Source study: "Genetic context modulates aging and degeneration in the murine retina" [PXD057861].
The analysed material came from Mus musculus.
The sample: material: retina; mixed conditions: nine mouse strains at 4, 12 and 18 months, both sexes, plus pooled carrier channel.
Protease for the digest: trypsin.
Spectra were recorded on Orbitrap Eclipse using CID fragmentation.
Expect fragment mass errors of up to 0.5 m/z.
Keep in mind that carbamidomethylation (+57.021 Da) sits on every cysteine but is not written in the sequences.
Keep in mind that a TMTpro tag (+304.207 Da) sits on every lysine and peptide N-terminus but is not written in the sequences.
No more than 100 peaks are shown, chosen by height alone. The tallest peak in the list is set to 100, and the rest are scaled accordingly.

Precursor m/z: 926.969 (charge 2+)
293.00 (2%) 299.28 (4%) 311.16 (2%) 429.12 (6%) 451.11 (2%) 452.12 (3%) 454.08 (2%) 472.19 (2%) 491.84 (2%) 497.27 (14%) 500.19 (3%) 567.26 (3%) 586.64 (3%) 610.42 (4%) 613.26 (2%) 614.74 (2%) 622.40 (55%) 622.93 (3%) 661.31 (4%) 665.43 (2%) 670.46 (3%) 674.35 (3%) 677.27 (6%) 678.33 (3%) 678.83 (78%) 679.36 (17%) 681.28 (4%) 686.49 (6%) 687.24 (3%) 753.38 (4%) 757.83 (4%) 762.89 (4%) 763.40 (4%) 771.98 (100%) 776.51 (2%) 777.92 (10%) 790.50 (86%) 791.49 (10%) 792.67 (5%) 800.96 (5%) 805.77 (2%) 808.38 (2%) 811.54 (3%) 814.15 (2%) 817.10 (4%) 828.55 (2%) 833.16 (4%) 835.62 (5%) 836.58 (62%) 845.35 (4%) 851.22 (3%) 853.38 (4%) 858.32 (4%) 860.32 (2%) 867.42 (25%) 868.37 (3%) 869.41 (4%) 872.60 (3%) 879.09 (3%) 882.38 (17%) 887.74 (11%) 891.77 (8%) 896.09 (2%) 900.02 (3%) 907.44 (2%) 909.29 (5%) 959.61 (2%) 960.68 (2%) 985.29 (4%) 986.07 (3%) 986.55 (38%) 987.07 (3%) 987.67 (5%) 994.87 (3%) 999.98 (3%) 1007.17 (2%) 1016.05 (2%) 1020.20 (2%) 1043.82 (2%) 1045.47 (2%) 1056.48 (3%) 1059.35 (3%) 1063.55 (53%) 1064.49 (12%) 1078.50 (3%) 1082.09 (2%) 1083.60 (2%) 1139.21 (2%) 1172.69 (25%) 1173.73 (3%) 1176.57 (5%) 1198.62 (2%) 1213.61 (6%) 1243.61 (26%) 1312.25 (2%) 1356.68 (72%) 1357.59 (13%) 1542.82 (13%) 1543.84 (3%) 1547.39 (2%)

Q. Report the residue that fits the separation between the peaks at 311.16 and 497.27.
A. The residue mass of tryptophan (W) is 186.08, which matches the gap of 186.11.

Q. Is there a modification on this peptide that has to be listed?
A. No modifications to list.

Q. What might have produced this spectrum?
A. ADADLPVGEALWEY, high

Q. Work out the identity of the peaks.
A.
mz,ion
311.16,y(2)
497.27,y(3)
610.42,y(4)
681.28,y(5)
867.42,y(7)
1063.55,y(9)
1176.57,y(10)
790.50,b(5)
986.55,b(7)
1172.69,b(9)
1243.61,b(10)
1356.68,b(11)
1542.82,b(12)
1045.47,y(9)-H2O
869.41,b(6)-H2O
791.49,b(5) isotope
868.37,y(7) isotope
1064.49,y(9) isotope
1173.73,b(9) isotope
1357.59,b(11) isotope
1543.84,b(12) isotope